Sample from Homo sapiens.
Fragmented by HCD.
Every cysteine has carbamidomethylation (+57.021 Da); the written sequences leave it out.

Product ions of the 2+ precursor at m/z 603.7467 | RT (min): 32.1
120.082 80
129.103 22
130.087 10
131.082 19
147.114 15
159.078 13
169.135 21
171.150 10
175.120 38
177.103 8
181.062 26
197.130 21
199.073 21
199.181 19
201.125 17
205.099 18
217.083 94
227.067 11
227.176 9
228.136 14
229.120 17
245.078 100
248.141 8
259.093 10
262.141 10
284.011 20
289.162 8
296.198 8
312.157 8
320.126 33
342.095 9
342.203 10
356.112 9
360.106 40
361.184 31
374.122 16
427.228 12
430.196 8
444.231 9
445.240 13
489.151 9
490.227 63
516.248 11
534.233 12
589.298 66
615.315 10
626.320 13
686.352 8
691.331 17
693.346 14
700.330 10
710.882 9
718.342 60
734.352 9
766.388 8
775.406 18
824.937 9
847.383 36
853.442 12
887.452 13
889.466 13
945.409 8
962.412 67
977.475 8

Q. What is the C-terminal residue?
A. Arginine, i.e. R.

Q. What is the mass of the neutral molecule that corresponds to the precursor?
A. Taking the proton mass 1.00728 off the m/z and then multiplying by 2 gives 1205.479 Da.

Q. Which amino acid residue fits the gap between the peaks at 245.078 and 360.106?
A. The gap amounts to 115.028; the matching residue is aspartate (D) at residue mass 115.027.

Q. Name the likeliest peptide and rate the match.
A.
  DEDEEVEADR [99%]

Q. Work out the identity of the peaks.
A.
175.120: y1
201.125: internal EV-CO
217.083: a2
227.067: b2-H2O
229.120: internal EV
245.078: b2
259.093: internal EE
342.095: b3-H2O
356.112: internal EDE-H2O
360.106: b3
361.184: y3
374.122: internal EDE
489.151: b4
490.227: y4
589.298: y5
700.330: y6-H2O
718.342: y6
847.383: y7
962.412: y8

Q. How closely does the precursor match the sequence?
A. Error +8.6 ppm vs. calculated m/z 603.7415.